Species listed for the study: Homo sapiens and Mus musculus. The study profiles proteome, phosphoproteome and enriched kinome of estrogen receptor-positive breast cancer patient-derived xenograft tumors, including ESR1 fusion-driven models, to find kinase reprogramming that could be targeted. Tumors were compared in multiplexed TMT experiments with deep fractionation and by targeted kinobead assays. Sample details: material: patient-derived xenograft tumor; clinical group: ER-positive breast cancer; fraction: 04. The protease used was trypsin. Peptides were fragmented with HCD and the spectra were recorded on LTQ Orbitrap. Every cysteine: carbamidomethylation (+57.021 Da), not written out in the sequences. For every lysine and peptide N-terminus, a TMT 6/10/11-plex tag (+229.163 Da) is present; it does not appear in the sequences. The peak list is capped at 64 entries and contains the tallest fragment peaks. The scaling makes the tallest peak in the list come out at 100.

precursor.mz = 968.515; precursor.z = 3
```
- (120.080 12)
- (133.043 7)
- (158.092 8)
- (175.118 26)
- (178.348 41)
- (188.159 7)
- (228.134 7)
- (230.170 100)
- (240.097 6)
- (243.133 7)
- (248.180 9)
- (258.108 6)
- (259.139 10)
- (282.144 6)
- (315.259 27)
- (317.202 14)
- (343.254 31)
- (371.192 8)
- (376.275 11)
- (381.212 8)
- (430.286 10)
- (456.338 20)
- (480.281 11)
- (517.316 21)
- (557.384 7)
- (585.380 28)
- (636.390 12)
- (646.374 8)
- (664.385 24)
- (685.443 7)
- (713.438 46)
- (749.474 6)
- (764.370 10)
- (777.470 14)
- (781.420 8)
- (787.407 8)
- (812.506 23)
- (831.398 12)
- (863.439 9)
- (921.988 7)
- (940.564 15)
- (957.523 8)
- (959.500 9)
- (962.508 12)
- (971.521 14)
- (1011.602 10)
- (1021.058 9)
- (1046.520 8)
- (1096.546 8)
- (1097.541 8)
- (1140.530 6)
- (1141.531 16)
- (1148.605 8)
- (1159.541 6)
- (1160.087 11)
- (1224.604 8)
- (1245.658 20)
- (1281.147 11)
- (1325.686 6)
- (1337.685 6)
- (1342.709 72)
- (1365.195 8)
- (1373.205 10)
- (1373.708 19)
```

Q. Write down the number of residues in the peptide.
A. 24 residues long.

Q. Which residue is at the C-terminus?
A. Arginine, R.

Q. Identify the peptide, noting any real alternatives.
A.
1) LLEQVQACFSRPPSVVVSCAGITR | 99%

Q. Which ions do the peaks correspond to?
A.
175.12 → y1 +R
764.37 → y7
863.44 → y8 +V
962.51 → y9 +V
1148.61 → y11 +SV
1245.66 → y12 +P
1342.71 → y13 +P
1046.52 → y19^2
1160.09 → y21^2 +QV
1224.60 → y22^2 +E
1281.15 → y23^2 +L
343.25 → b1 +L
456.34 → b2 +L
585.38 → b3 +E
713.44 → b4 +Q
812.51 → b5 +V
940.56 → b6 +Q
1011.60 → b7 +A
781.42 → b11^2
921.99 → b14^2 +PPS
971.52 → b15^2 +V
1021.06 → b16^2 +V
158.09 → y1-NH3
259.14 → y2-NH3
1325.69 → y13-NH3
315.26 → a1
557.38 → a3
685.44 → a4
228.13 → int(QV)
240.10 → int(EQ-H2O)
243.13 → int(LE)
258.11 → int(EQ)
282.14 → int(PPS)
371.19 → int(LEQ)
381.21 → int(PPSV)
480.28 → int(PPSVV)
120.08 → immonium F
133.04 → immonium C(cam)
230.17 → tag ion

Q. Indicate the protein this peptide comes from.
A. (3R)-3-hydroxyacyl-CoA dehydrogenase (Hsd17b8, A0A068BEQ2, Mus musculus), residues 83 to 106.